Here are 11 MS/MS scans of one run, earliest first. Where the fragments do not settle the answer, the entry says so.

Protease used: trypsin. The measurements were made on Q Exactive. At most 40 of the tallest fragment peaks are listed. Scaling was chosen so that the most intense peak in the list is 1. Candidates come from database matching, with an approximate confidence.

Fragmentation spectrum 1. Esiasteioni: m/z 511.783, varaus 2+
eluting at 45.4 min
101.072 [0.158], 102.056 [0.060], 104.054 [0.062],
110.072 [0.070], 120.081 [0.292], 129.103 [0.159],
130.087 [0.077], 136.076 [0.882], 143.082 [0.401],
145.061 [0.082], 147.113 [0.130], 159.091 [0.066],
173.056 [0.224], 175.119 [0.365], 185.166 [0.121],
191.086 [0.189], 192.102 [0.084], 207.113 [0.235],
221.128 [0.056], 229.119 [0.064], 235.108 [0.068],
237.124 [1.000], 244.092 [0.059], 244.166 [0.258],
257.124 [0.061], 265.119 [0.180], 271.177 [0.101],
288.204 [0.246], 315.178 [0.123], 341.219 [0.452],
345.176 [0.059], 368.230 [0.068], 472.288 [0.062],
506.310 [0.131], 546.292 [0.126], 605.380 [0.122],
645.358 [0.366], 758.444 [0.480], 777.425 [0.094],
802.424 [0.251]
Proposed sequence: TYLVEELR
ID confidence: very high, 99%
Other contenders: none in contention
Fragment ions: {"y1": 175.119, "y2": 288.204, "y4": 546.292, "y5": 645.358, "y6": 758.444, "b2": 265.119, "y2-NH3": 271.177, "a2": 237.124, "int VE": 229.119, "imm(E)": 102.056, "imm(Y)": 136.076}

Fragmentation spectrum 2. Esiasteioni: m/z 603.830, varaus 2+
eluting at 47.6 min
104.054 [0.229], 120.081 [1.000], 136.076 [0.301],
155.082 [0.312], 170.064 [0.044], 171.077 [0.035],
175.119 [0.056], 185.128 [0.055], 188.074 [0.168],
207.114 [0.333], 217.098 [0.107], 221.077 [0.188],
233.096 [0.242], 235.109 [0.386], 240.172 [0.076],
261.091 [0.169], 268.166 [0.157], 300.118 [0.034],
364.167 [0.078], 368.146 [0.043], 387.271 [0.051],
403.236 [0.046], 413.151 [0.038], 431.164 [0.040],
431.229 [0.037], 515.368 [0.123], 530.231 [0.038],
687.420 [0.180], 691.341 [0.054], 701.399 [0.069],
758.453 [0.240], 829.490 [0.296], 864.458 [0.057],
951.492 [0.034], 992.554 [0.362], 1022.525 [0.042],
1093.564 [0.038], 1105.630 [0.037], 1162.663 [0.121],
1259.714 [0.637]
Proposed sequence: IAAFLTNVSDR
ID confidence: very high, 99%
Other contenders: none in contention
Fragment ions: {"y1": 175.119, "y6": 691.341, "y8": 951.492, "y9": 1022.525, "y10": 1093.564, "b2": 185.128, "b4": 403.236, "imm(F)": 120.081}
Probably co-isolated: METSVPGIYAAGDVIRK, 3+, precursor 602.99. Ions: b2 261.091, y4 515.368, y6 687.420, y7 758.453, y8 829.490, y9 992.554, y11 1162.663, y12 1259.714

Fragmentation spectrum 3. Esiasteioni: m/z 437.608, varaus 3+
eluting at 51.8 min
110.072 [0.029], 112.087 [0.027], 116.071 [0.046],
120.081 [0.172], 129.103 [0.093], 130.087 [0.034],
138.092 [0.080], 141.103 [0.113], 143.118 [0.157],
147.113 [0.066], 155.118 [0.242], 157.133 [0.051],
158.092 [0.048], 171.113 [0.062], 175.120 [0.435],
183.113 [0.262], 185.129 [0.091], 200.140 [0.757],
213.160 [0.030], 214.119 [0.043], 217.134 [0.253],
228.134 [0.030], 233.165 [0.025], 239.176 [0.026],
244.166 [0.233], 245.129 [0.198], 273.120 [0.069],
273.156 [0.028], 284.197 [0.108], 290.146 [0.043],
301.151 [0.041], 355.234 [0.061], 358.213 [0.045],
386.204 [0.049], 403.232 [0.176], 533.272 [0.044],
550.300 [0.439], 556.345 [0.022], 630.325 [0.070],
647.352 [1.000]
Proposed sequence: AVIALVTSGGVVPK
ID confidence: high, 90%
Other contenders: none in contention
Fragment ions: {"y1": 147.113, "y2": 244.166, "y6": 556.345, "b2": 171.113, "b3": 284.197, "b4": 355.234, "y1-H2O": 129.103, "y1-NH3": 130.087, "a2": 143.118}

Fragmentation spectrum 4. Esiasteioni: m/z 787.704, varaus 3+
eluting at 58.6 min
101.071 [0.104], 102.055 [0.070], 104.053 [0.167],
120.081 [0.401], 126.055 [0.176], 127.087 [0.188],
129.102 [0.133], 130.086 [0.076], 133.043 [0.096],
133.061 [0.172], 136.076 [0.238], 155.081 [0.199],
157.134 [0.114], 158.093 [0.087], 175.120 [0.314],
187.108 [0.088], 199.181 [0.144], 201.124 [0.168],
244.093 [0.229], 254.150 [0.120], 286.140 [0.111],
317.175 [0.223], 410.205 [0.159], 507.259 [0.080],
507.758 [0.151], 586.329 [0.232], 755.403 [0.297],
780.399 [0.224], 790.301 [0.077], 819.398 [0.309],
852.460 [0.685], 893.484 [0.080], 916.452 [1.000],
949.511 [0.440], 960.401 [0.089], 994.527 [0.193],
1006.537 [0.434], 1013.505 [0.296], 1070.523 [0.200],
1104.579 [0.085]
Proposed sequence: DQTGC(+57.02)EVVAISMGPPPAESM(+15.99)LR
ID confidence: high, 90%
Other contenders: none in contention
Fragment ions: {"y1": 175.120, "y7": 819.398, "y7 2+": 410.205, "y8": 916.452, "y9": 1013.505, "y9 2+": 507.259, "y10": 1070.523, "b2": 244.093, "b7": 790.301, "b9": 960.401, "y1-NH3": 158.093, "y7-CH4SO": 755.403, "y8-CH4SO": 852.460, "y9-CH4SO": 949.511, "imm(Q)": 101.071, "imm(E)": 102.055, "imm(M)": 104.053, "imm(C(cam))": 133.043}

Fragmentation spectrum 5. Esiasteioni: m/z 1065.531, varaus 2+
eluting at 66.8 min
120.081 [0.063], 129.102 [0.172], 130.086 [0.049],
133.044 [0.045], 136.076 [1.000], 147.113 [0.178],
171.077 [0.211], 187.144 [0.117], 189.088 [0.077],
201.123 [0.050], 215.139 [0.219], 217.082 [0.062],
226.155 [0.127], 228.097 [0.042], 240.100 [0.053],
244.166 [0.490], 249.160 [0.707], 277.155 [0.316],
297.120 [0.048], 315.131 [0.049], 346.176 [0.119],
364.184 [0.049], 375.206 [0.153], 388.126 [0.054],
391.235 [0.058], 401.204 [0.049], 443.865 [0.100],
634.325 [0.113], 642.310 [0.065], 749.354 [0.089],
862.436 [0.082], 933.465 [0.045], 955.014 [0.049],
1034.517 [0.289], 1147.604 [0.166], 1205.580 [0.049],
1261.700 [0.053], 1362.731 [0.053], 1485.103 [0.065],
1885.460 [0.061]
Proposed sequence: YLSTSGC(+57.02)TLLTALDTSAMPK
ID confidence: very high, 99%
Other contenders: none in contention
Fragment ions: {"y1": 147.113, "y2": 244.166, "y3": 375.206, "y6": 634.325, "y7": 749.354, "y8": 862.436, "y9": 933.465, "y10": 1034.517, "y11": 1147.604, "b2": 277.155, "b3": 364.184, "y1-H2O": 129.102, "y1-NH3": 130.086, "y2-H2O": 226.155, "b3-H2O": 346.176, "a2": 249.160, "int ST-H2O": 171.077, "int TL-CO": 187.144, "int ST": 189.088, "int LS": 201.123, "int TL": 215.139, "int DT": 217.082, "int TALD": 401.204, "imm(C(cam))": 133.044, "imm(Y)": 136.076}

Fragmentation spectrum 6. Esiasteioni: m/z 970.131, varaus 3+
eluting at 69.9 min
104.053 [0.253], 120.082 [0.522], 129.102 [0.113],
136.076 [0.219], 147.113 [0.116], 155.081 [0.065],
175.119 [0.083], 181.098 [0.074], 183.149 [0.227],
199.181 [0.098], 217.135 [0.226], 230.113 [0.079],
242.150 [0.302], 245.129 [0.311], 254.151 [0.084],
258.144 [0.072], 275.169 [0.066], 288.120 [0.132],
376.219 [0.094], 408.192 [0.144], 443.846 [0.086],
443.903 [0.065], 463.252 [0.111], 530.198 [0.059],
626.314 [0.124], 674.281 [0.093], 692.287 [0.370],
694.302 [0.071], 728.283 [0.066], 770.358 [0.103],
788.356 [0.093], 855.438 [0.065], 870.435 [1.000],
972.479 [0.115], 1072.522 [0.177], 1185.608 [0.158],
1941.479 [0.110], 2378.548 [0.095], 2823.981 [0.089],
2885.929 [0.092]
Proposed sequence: IQADTMQPTFSSGDMIITTPFYSTQK
ID confidence: high, 90%
Other contenders: none in contention
Fragment ions: {"y1": 147.113, "y2": 275.169, "y3": 376.219, "y4": 463.252, "y5": 626.314, "y7": 870.435, "y9": 1072.522, "y10": 1185.608, "b2": 242.150, "b7": 788.356, "y1-H2O": 129.102, "y2-NH3": 258.144, "b7-H2O": 770.358, "int PF-CO": 217.135, "int TQ": 230.113, "int PF": 245.129, "int ADT": 288.120, "int PFY": 408.192, "imm(M)": 104.053, "imm(F)": 120.082, "imm(Y)": 136.076}

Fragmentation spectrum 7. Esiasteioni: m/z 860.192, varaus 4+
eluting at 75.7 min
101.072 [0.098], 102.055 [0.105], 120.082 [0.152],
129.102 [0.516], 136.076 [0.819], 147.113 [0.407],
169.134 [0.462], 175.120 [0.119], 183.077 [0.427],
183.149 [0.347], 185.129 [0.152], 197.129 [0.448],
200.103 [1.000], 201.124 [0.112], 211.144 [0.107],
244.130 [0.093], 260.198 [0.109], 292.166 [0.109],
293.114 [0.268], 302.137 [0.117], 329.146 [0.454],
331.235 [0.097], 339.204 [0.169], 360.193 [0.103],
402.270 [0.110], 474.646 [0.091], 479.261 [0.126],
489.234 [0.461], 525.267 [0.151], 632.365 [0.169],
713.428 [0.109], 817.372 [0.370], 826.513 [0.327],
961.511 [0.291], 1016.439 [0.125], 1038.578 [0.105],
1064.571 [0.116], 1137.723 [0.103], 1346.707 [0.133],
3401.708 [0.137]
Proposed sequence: AQEPVYEPLQGTVSSVDKYGNLTTDITEAALK
ID confidence: high, 90%
Other contenders: none in contention
Fragment ions: {"y1": 147.113, "y2": 260.198, "y3": 331.235, "y4": 402.270, "y6": 632.365, "y9": 961.511, "y13": 1346.707, "b2": 200.103, "b3": 329.146, "b5": 525.267, "b7": 817.372, "y1-H2O": 129.102, "b2-NH3": 183.077, "int PV-CO": 169.134, "int PL-CO": 183.149, "int AL": 185.129, "int PV": 197.129, "int TV": 201.124, "int PL": 211.144, "int DK": 244.130, "int KY": 292.166, "int YE": 293.114, "int SVD": 302.137, "int PLQ": 339.204, "int PVY": 360.193, "int EPVY": 489.234, "imm(Q)": 101.072, "imm(E)": 102.055, "imm(Y)": 136.076}

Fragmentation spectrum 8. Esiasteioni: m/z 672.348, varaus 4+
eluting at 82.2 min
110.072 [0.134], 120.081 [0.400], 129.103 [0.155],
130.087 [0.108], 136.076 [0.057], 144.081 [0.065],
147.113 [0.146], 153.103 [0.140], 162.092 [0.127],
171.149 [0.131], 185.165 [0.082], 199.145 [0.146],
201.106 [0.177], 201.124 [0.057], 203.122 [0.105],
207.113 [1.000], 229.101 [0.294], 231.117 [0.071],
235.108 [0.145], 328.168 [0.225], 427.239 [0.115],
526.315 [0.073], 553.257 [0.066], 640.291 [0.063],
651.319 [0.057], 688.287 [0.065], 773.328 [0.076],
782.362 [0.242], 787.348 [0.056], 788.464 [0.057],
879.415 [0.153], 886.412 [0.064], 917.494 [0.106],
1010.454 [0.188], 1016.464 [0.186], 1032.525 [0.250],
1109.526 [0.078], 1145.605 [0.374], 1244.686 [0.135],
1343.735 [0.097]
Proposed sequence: SFMGAHGVSAAPMVVVLDEDGKDLLK
ID confidence: high, 90%
Other contenders: none in contention
Fragment ions: {"y1": 147.113, "y8": 917.494, "y9": 1032.525, "y10": 1145.605, "y11": 1244.686, "y12": 1343.735, "b2": 235.108, "b7": 688.287, "b8": 787.348, "b11": 1016.464, "y1-H2O": 129.103, "y1-NH3": 130.087, "a2": 207.113, "int VV-CO": 171.149, "int VV": 199.145, "int PM-CO": 201.106, "int MV-CO": 203.122, "int PM": 229.101, "int MV": 231.117, "int PMV": 328.168, "int PMVV": 427.239, "imm(H)": 110.072, "imm(F)": 120.081}

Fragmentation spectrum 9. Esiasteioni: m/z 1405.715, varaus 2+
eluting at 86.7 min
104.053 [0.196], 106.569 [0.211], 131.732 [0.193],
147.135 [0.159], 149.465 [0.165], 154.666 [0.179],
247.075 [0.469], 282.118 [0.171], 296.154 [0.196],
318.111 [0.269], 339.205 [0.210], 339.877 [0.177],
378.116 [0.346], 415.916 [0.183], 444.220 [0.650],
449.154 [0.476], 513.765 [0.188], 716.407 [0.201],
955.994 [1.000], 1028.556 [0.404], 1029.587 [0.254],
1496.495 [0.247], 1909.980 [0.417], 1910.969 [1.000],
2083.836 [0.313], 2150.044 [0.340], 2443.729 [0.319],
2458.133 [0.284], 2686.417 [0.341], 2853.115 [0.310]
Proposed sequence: MDMAIQPIPPTPLFDDAVAEEAGILR
ID confidence: low, 60%
Other contenders: something else [low, 40%]
Fragment ions: {"y10": 1028.556, "y18": 1910.969, "y18 2+": 955.994, "b2": 247.075, "b3": 378.116, "b4": 449.154, "int DMA": 318.111, "int IQP": 339.205, "imm(M)": 104.053}

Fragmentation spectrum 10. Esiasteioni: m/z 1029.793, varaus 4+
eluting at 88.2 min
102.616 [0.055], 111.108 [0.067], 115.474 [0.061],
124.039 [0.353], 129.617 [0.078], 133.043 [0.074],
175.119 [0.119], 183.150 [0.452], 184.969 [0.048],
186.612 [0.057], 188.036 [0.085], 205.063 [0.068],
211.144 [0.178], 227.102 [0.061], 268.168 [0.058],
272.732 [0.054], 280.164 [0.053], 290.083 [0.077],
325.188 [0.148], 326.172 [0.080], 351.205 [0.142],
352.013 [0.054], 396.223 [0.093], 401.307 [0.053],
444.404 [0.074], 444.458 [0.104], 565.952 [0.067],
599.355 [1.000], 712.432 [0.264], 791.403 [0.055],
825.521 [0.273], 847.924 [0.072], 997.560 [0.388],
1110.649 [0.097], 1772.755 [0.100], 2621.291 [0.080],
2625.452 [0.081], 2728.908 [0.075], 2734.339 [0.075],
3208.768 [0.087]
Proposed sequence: GM(+15.99)PLIDRPLTISGGAC(+57.02)ENPINAIAPIGTC(+57.02)IGDLIPEVVR
ID confidence: low, 60%
Other contenders: something else [low, 40%]
Fragment ions: {"y1": 175.119, "y5": 599.355, "y6": 712.432, "y7": 825.521, "y9": 997.560, "y10": 1110.649, "y24": 2621.291, "b2": 205.063, "int PL-CO": 183.150, "int PL": 211.144, "int PE": 227.102, "int NPI": 325.188, "int PEV": 326.172, "int PINA": 396.223, "imm(C(cam))": 133.043}

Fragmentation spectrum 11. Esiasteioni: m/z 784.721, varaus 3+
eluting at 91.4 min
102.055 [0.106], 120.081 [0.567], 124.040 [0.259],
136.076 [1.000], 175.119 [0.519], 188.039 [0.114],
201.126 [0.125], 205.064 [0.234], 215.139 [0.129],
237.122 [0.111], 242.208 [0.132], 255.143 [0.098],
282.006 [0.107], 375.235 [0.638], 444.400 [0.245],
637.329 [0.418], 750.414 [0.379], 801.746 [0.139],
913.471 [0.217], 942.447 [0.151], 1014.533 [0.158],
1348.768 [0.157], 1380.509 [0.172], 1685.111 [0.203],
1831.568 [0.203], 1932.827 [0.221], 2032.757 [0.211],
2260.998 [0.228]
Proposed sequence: GM(+15.99)LGYITTGEADLTYLFDSIR
ID confidence: high, 90%
Other contenders: none in contention
Fragment ions: {"y1": 175.119, "y3": 375.235, "y5": 637.329, "y6": 750.414, "y7": 913.471, "y8": 1014.533, "b2": 205.064, "y4-NH3 2+": 237.122, "int IT": 215.139, "imm(E)": 102.055, "imm(F)": 120.081, "imm(Y)": 136.076}